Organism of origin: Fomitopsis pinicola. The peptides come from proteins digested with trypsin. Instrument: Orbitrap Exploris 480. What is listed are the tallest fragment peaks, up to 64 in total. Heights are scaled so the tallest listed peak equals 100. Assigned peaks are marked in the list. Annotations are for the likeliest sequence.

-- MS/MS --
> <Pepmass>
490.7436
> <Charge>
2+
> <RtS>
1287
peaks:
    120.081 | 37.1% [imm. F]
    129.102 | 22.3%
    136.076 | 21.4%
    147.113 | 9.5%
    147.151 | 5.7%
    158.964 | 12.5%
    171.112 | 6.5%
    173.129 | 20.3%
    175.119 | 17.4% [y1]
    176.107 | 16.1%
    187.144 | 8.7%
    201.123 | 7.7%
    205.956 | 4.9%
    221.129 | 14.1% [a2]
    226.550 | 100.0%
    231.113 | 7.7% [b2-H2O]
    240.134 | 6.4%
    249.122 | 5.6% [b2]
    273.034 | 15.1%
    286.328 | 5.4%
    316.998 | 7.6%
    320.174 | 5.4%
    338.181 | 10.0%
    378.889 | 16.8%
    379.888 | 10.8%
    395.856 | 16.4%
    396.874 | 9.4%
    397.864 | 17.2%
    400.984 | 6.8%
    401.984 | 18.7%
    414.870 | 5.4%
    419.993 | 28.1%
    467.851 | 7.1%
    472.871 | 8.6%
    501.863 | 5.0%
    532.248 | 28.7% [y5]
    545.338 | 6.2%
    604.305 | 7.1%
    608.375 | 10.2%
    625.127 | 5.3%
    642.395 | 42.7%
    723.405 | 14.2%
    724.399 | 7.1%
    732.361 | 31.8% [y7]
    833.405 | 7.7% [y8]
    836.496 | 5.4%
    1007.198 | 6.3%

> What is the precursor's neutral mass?
The m/z less the proton mass (1.00728), all multiplied by 2, is 979.473 Da.

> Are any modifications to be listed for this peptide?
No.

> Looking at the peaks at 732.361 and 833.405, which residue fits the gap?
The difference is 101.044, which corresponds to threonine (T), residue mass 101.048.

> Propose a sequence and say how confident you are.
FTSLGGQDR
Match probability: 0.98

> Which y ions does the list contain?
y1, y5, y7 and y8.

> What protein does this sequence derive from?
Aldo/keto reductase (DAEQUDRAFT_699954, A0A165KSV7, Daedalea quercina), residues 70 to 78 (other genes whose proteins hold it: 2).

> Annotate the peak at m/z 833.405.
mz=833.405; ion=y8; description=the last 8 residues (TSLGGQDR), charge 1+